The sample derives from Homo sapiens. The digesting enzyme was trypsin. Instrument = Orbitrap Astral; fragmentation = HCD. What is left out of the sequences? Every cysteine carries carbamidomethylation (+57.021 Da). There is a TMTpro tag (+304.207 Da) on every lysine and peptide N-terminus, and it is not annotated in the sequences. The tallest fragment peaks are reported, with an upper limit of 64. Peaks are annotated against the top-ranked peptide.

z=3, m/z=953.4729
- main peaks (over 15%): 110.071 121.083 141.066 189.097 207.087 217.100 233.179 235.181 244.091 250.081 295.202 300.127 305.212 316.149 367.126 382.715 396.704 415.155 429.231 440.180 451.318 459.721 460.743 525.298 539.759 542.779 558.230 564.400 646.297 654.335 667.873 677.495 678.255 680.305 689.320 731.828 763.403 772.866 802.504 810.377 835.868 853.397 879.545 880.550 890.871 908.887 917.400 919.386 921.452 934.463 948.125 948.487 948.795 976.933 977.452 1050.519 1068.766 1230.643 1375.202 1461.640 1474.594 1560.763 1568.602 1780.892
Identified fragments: 451.318 [y1], 564.400 [y2], 677.495 [y3], 879.545 [y5], 1780.892 [y13], 934.463 [y14++], 525.298 [b2], 654.335 [b3], 539.759 [b7++], 1461.640 [b11], 300.127 [int(NGQ)], 316.149 [int(SDI)], 415.155 [int(DNGQ)], 429.231 [int(SDII)], 110.071 [H immonium], 305.212 [cleaved tag]
Top candidate: YGEHEASPDNGQNEFSDIIK, probability 90%
Modifications: only the fixed ones | Molecular formula: C112[13C]14H190N28[15N]4O43 | Monoisotopic mass: 2857.4016 Da | Error: -1.6 ppm | Matched intensity: 31% | Bonds covered: 9 of 19 | Protein's organism: Homo sapiens | Observed mass: 2857.397 Da